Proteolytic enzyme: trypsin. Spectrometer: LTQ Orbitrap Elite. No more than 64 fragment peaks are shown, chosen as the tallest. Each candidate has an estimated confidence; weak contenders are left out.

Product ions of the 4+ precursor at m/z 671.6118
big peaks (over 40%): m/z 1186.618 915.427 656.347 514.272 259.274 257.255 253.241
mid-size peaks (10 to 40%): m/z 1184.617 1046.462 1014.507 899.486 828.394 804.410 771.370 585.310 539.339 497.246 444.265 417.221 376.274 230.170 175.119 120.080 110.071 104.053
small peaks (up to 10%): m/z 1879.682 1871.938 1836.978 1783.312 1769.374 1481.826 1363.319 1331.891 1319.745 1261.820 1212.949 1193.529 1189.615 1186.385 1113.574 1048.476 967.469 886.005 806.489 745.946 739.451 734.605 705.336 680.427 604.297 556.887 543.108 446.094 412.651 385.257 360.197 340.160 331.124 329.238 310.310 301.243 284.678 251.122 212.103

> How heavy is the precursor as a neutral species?
It is 2682.418 Da, since (m/z − 1.00728) × 4 gives that value.

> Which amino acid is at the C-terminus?
Arginine, symbol R.

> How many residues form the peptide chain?
The peptide is 20 residues long.

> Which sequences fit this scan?
[TMT6plex]-AK[TMT6plex]K[TMT6plex]GEASMFMSGDAAPGGQR (confidence 99%)

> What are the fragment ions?
514.272 (y5), 915.427 (y10), 656.347 (y7), 120.080 (imm F), 230.170 (cleaved tag), 828.394 (y9), 585.310 (y6), 417.221 (y4), 497.246 (y5-NH3), 1046.462 (y11), 771.370 (y8), 175.119 (y1), 104.053 (imm M), 340.160 (internal-PGGQ), 745.946 (b8²⁺), 680.427 (b7²⁺), 1193.529 (y12), 212.103 (internal-PGG), 360.197 (y3), 331.124 (internal-SGDA)

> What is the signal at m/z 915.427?
m/z 915.427 represents y10, namely the last 10 residues (SGDAAPGGQR), charge 1+.

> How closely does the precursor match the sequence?
The error is -0.3 ppm, given a calculated m/z of 671.6120.

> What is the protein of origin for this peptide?
LIM domain-binding protein 3 (MGAL_10B062920, A0A8B6DNG4), residues 286 to 305.